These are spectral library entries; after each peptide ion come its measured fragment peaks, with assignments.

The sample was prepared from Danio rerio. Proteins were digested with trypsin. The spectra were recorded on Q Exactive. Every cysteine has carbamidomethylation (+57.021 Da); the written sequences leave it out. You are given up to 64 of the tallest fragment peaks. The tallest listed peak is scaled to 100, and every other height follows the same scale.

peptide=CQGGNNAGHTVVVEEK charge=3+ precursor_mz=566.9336
129.065	8	int(AG)
129.102	98	y1-18
130.086	37	y1-17
133.043	65	a1
136.075	20	?
143.081	7	?
144.011	17	?
147.112	54	y1
159.113	4	?
160.054	6	?
161.038	16	?
175.119	10	?
178.064	100	?
181.060	24	?
186.123	12	?
195.087	7	int(GH)
198.087	16	?
199.053	7	?
199.144	7	int(VV)
201.123	15	int(TV)
216.097	7	?
227.047	9	?
229.093	7	int(NN)
229.118	10	int(VE)
237.123	8	?
240.134	13	?
242.185	11	?
244.093	4	?
258.144	56	y2-18
259.092	6	int(EE)
265.119	6	?
271.086	7	b2-18
272.069	19	b2-17
273.119	8	?
276.155	46	y2
289.096	26	b2
329.091	4	b3-17
346.117	6	b3
387.188	25	y3-18
405.198	20	y3
454.170	4	?
458.296	10	?
504.264	23	y4
517.273	18	?
603.332	19	y5
608.249	6	?
684.391	24	y6-18
689.391	4	?
697.335	4	y14-17^2+
702.401	16	y6
790.361	6	?
791.352	4	?
803.449	22	y7
808.361	7	?
861.440	7	?
862.326	10	?
869.503	8	?
890.414	7	?
907.434	12	?
940.509	7	y8
976.465	16	?
979.518	4	y9-18
997.529	15	y9
1019.464	4	?
Confidence: very strong, 99%

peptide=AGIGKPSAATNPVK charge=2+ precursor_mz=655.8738
101.071	6	a2
102.055	7	?
110.071	11	?
120.081	4	?
129.066	4	b2
129.102	100	y1-18
130.086	9	y1-17
136.075	19	?
143.118	9	?
147.112	17	y1
159.076	6	?
169.097	6	?
169.133	12	?
171.112	6	?
173.128	10	?
175.118	8	?
182.080	7	?
185.092	4	?
186.123	90	?
189.086	4	?
197.128	8	?
201.122	6	?
203.066	5	?
210.024	4	?
215.139	10	?
216.097	4	?
217.081	7	?
228.134	4	int(GIG)
242.149	4	b3
251.149	6	?
254.149	7	?
256.091	4	?
271.128	4	?
271.177	4	a4
272.159	7	?
274.102	5	?
295.165	4	?
299.171	11	b4
299.206	5	int(IGK)
317.111	3	?
327.165	5	int(PSAA)
343.123	17	?
343.233	20	y3
361.134	10	?
409.256	7	b5-18
427.265	4	b5
428.213	7	int(PSAAT)
442.743	8	y9^2+
446.221	8	?
456.209	4	?
457.275	6	y4
474.217	6	?
475.755	4	b11-18^2+
507.215	5	?
525.230	5	?
542.256	9	int(PSAATN)
629.365	4	y6
700.394	4	y7
753.418	4	b9
787.430	5	y8
867.455	4	y9-17
884.481	76	y9
968.511	11	b11
1069.606	7	y11
Confidence: very strong, 99%

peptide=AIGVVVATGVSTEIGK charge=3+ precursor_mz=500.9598
110.071	19	?
120.081	100	?
129.102	52	y1-18
130.065	14	?
130.086	11	y1-17
132.102	32	?
136.076	34	?
141.102	8	?
143.118	28	?
147.113	15	y1
155.081	6	?
156.077	7	?
157.097	18	?
157.133	79	a2
159.076	8	?
159.091	28	?
166.086	6	?
167.081	6	?
171.076	7	?
171.113	10	?
171.149	13	?
173.128	24	?
175.119	10	?
183.113	6	?
185.092	12	?
185.128	33	b2
185.164	8	?
187.109	6	y2-17
188.070	6	?
197.129	7	?
199.144	8	?
199.180	8	?
200.139	5	?
201.123	14	?
204.134	21	y2
207.112	11	?
211.144	8	?
212.103	9	?
213.088	7	?
215.137	7	?
227.175	6	?
228.133	8	?
231.095	9	?
233.166	9	?
235.107	5	?
242.149	12	b3
242.186	12	?
245.186	5	?
256.165	33	int(GVV)
258.144	6	int(TGV)
267.119	6	?
270.180	13	int(IGV)
300.121	9	?
317.217	13	y3
327.202	9	?
341.219	10	b4
428.253	6	y4-18
440.287	7	b5
446.263	8	y4
503.280	5	?
547.310	6	y5
634.339	28	y6
790.431	10	y8
891.480	8	y9
Confidence: very strong, 99%

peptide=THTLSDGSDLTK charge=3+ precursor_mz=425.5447
88.040	9	imm. D
89.071	8	?
101.071	17	?
102.055	14	?
110.071	23	imm. H
113.071	5	?
115.087	8	?
120.081	100	?
129.066	5	?
129.102	74	y1-18
130.086	22	y1-17
132.102	10	?
133.043	7	?
136.075	31	?
141.066	8	?
143.081	10	?
143.118	40	?
145.060	5	?
147.113	29	y1
159.077	10	?
159.112	8	?
161.128	6	?
166.086	12	?
171.112	8	?
173.128	14	?
175.119	14	?
177.102	17	?
183.075	6	?
183.113	5	?
185.165	7	?
187.108	7	?
189.123	5	?
191.117	6	?
193.096	8	?
195.088	6	?
197.128	8	?
200.102	8	?
201.123	13	?
215.139	17	?
226.118	11	?
228.170	7	?
232.165	32	?
233.166	11	?
235.107	12	?
239.113	24	b2
244.166	6	?
248.160	16	y2
250.119	6	?
276.169	5	?
308.170	9	?
322.150	5	b3-18
340.161	10	b3
361.242	6	y3
450.243	5	?
476.269	8	y4
548.256	11	?
590.288	7	?
591.312	16	?
594.327	7	?
620.325	5	y6
630.286	5	?
647.329	5	?
680.334	25	?
701.324	5	?
Confidence: very strong, 99%

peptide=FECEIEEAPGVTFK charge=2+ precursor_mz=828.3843
120.081	51	imm. F
129.102	18	y1-18
133.043	24	imm. C(cam)
136.076	16	?
143.118	5	?
147.113	11	y1
155.081	6	?
159.092	12	?
171.077	6	?
182.081	7	?
186.089	7	?
190.082	5	?
197.128	7	?
199.071	9	?
199.180	7	?
201.123	7	?
212.102	16	?
215.138	7	?
216.098	6	?
226.155	5	?
227.175	10	?
229.154	6	?
242.150	5	?
243.134	6	?
249.122	26	a2
254.150	10	int(PGV)
262.085	11	?
272.069	9	?
277.118	23	b2
279.133	100	?
281.124	5	?
290.080	41	?
294.181	8	y2
299.135	7	?
301.111	10	?
337.187	9	?
346.139	8	?
355.198	9	int(PGVT)
372.153	5	?
395.229	26	y3
401.113	6	int(ECE-18)
403.163	14	int(CEI)
419.126	6	int(ECE)
427.193	12	?
437.149	15	b3
475.180	9	?
519.267	5	?
537.275	10	y10-17^2+
566.188	8	b4
630.358	6	y6-18
632.356	7	?
648.371	61	y6
650.368	12	?
712.374	5	?
719.410	17	y7
749.432	11	?
806.454	7	?
848.452	14	y8
925.529	8	?
953.518	24	?
977.492	20	y9
1090.573	12	y10
1379.700	11	?
1380.684	6	?
Confidence: very strong, 99%